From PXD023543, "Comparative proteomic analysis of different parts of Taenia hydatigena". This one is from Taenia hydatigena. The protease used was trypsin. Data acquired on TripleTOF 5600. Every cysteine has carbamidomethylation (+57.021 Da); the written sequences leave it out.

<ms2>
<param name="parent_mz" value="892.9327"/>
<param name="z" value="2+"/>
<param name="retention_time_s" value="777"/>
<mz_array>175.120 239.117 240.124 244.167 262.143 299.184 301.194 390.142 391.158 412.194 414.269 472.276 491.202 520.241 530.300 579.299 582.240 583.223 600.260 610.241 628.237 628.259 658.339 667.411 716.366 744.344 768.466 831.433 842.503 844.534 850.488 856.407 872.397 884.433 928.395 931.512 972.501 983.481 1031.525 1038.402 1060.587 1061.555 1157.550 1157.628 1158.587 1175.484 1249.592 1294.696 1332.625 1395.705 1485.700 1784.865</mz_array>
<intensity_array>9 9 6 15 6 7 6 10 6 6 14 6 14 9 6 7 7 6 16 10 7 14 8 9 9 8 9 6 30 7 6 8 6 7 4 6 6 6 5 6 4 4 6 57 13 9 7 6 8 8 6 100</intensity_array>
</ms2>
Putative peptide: TCQTHPEYTGPVLGPK
Est. probability: 99%
Modified residues: only the fixed ones; Theoretical neutral mass: 1783.8563 Da; Explained intensity: 52%; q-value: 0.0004
Fragment matches:
ion	m/z
y2	244.17
y4	414.27
y7	667.41
y8	768.47
y9	931.51
y10	1060.59
y11	1157.63
y12	1294.70
y13	1395.71
b3	390.14
b5	628.26
b10	1175.48
b5-H2O	610.24
a5	600.26
precursor-NH3++	884.43
precursor	1784.87